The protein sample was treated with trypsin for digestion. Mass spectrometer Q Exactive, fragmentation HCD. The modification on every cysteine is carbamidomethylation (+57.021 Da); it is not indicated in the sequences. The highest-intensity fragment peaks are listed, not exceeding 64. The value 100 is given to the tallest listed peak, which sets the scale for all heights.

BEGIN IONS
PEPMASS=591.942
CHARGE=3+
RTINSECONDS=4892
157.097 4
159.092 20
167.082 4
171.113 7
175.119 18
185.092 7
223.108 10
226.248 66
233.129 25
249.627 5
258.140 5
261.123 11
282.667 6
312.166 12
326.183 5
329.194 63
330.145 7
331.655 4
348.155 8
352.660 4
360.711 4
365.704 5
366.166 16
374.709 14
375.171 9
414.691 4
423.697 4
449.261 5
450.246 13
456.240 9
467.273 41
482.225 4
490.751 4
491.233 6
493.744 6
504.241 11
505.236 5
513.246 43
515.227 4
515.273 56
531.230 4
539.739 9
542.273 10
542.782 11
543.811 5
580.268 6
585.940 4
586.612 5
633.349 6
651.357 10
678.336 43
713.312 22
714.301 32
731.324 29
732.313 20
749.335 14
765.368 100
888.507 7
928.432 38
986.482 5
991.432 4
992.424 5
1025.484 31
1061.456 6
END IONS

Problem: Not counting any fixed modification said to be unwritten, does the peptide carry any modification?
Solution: Yes, it has phosphorylation on S3.

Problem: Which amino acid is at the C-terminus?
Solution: Arginine (R).

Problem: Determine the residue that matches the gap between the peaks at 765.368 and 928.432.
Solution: The gap equals 163.064 and corresponds to tyrosine (Y), which has a residue mass of 163.063.

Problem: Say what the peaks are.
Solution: 157.097 = PS-CO internal, 159.092 = immonium W, 167.082 = PS-H2O internal, 175.119 = y1, 185.092 = PS internal, 233.129 = PY-CO internal, 249.627 = y4-NH3^2, 258.140 = y4^2, 261.123 = PY internal, 282.667 = b5-H3PO4^2, 312.166 = y3-NH3, 326.183 = b6-H3PO4^2, 329.194 = y3, 330.145 = SPY-H2O internal, 331.655 = b5^2, 348.155 = SPY internal, 366.166 = b6-H2O^2, 374.709 = b7-H3PO4^2, 375.171 = b6^2, 414.691 = b7-H2O^2, 423.697 = b7^2, 456.240 = b8-H3PO4^2, 467.273 = b4-H3PO4, 504.241 = y8-H2O^2, 513.246 = y8^2, 515.273 = y4, 539.739 = b9-H2O^2, 585.940 = p-H2O^3, 651.357 = b6-H3PO4, 678.336 = y5, 731.324 = b6-H2O, 732.313 = b6-NH3, 749.335 = b6, 765.368 = y6, 928.432 = y7, 991.432 = b8-H2O, 992.424 = b8-NH3, 1025.484 = y8

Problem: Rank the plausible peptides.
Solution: QRS(+79.97)IPSPYSYWPGR
Confidence: 0.98
Other possibilities: none in contention

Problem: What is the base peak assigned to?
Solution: The signal at m/z 765.368 is annotated y6: the last 6 residues (SYWPGR), charge 1+.

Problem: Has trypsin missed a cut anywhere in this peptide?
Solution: 1 in total, after R2.